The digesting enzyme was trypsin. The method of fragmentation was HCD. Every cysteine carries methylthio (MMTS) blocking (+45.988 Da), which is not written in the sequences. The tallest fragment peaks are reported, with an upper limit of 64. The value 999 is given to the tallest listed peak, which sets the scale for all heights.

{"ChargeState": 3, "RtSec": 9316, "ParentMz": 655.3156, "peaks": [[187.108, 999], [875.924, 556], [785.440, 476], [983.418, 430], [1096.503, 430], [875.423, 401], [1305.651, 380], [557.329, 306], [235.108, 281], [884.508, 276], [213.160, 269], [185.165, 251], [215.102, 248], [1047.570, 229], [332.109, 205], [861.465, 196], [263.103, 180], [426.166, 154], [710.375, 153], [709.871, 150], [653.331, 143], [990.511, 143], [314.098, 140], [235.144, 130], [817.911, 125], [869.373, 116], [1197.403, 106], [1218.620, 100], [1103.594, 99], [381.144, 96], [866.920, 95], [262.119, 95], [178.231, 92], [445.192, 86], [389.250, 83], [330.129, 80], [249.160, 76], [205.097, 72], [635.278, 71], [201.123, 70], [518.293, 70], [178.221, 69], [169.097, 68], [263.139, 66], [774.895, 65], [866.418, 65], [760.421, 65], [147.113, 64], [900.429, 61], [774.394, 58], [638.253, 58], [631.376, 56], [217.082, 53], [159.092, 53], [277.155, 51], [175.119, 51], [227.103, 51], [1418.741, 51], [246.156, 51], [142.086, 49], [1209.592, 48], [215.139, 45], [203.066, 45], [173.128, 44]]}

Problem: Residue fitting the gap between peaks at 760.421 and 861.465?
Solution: The spacing comes out at 101.044. That corresponds to threonine (T), residue mass 101.048.

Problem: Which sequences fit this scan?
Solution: DVDSEISDLETEIENKK - 99%

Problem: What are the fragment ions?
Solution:
y1: 147.113
y3: 389.250
y4: 518.293
y5: 631.376
y6: 760.421
y7: 861.465
y8: 990.511
y9: 1103.594
y10: 1218.620
y11: 1305.651
y11^2: 653.331
y12: 1418.741
y12^2: 709.871
y13^2: 774.394
y14^2: 817.911
y15^2: 875.423
b2: 215.102
b3: 330.129
y15-H2O^2: 866.418
a2: 187.108
int. DSE-H2O: 314.098
int. DSE: 332.109
int. DSEI: 445.192
y12^2 13C: 710.375
y13^2 13C: 774.895
y15-H2O^2 13C: 866.920
y15^2 13C: 875.924

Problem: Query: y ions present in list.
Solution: y1, y3, y4, y5, y6, y7, y8, y9, y10, y11, y12, y13, y14 and y15.